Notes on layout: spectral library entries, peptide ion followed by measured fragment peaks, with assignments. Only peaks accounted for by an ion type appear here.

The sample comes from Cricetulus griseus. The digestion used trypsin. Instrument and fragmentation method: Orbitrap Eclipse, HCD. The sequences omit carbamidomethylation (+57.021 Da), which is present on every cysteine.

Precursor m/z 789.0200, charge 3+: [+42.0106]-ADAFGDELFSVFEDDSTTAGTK
[
229.082 <509> b2,
243.134 <46> int(EL),
245.077 <72> int(DE),
249.124 <51> int(FE-28),
272.125 <375> a3,
277.119 <90> int(FE),
300.119 <1000> b3,
302.099 <134> int(GDE),
305.182 <107> y3,
320.125 <66> int(FGD),
358.161 <88> int(DEL),
376.220 <82> y4,
415.183 <80> int(GDEL),
447.188 <202> b4,
449.167 <80> int(FGDE),
477.268 <113> y5,
504.211 <51> b5,
578.315 <70> y6,
665.348 <131> y7,
748.280 <89> b7,
780.374 <123> y8,
861.369 <50> b8,
895.401 <426> y9,
1006.436 <63> y10-18,
1024.444 <379> y10,
1153.504 <50> y11-18,
1171.512 <597> y11,
1172.516 <676> y11 13C,
1270.581 <108> y12,
1271.584 <126> y12 13C,
1357.612 <191> y13,
1358.616 <291> y13 13C,
1504.680 <100> y14,
1505.685 <160> y14 13C
]
ID confidence: 99%

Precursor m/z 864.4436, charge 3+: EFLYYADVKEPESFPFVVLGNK
[
245.129 <120> int(FP),
249.124 <716> a2,
259.108 <170> b2-18,
277.119 <934> b2,
286.140 <102> int(ADV),
318.178 <176> y3,
344.197 <215> int(PFV),
350.135 <129> int(YAD),
372.192 <290> b3-18,
390.203 <405> b3,
431.262 <249> y4,
437.264 <404> y8^2,
443.266 <91> int(PFVV),
449.204 <102> int(YADV),
525.270 <111> a4,
530.331 <241> y5,
535.256 <170> b4-18,
553.266 <106> b4,
629.398 <170> y6,
667.363 <112> y12^2,
669.321 <101> b11-18^2,
776.468 <105> y7,
795.930 <126> y14^2,
796.430 <165> y14^2 13C,
845.465 <141> y15^2,
873.520 <890> y8,
902.978 <100> y16^2,
938.497 <313> y17^2,
1020.029 <373> y18^2,
1020.531 <605> y18^2 13C,
1101.561 <419> y19^2,
1107.624 <278> y10,
1158.105 <149> y20^2,
1158.604 <287> y20^2 13C,
1240.592 <87> b10-18,
1333.716 <1000> y12,
1462.759 <206> y13,
1590.842 <96> y14
]
ID confidence: 99%